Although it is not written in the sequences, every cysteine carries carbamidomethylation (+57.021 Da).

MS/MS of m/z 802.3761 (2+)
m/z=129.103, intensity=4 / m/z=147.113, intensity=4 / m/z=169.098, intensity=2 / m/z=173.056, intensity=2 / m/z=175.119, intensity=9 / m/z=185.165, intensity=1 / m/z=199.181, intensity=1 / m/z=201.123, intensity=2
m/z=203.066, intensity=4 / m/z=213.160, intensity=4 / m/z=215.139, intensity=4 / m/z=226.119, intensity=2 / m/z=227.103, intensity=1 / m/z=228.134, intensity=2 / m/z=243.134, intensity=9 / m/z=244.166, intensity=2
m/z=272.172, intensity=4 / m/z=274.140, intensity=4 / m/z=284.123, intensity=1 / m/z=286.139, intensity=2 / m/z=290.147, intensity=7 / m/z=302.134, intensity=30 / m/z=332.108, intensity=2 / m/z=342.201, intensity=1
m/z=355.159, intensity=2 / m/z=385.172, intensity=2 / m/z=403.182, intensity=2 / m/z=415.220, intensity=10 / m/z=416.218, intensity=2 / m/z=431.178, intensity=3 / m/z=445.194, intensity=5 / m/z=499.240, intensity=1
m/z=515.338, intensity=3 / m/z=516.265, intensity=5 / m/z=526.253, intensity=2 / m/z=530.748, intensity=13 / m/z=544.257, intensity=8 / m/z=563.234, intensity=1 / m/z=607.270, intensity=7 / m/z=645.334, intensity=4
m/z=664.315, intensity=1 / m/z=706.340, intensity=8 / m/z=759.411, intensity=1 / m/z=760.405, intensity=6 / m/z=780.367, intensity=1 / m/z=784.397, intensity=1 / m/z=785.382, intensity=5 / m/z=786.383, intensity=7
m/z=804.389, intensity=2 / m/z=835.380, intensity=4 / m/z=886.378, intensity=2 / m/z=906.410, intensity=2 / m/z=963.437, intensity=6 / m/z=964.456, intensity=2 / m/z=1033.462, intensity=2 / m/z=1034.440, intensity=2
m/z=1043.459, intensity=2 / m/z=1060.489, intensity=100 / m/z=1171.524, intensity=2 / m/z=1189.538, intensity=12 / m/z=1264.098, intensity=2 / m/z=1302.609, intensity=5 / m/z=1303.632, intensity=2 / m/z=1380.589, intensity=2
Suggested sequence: SDVLQ(deam)PGAEVTTDDR (prob. 99%)
Calculated mass: 1602.7373 Da
Matched intensity: 77%
Species: Homo sapiens
Residues the ladder does not order: S1-D2, T11-D13
Labelled peaks: [(175.119, "y1"), (290.147, "y2"), (607.270, "y5"), (706.340, "y6"), (835.380, "y7"), (906.410, "y8"), (963.437, "y9"), (1060.489, "y10"), (530.748, "y10^2+"), (1189.538, "y11"), (1302.609, "y12"), (203.066, "b2"), (302.134, "b3"), (415.220, "b4"), (544.257, "b5"), (445.194, "y8-NH3^2+"), (1043.459, "y10-NH3"), (1171.524, "y11-H2O"), (284.123, "b3-H2O"), (526.253, "b5-H2O"), (274.140, "a3"), (516.265, "a5"), (185.165, "int. VL-CO"), (201.123, "int. VT"), (213.160, "int. VL"), (215.139, "int. LQ(deam)-CO"), (226.119, "int. PGA"), (227.103, "int. Q(deam)P"), (243.134, "int. LQ(deam)"), (332.108, "int. TDD"), (342.201, "int. VLQ(deam)"), (355.159, "int. Q(deam)PGA")]

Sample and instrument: The specimen is from Homo sapiens. Sample details: run type: fraction series; strain: HEK293; material: cells; fraction: 03. Proteins were proteolysed with trypsin. Fragmentation was done with HCD.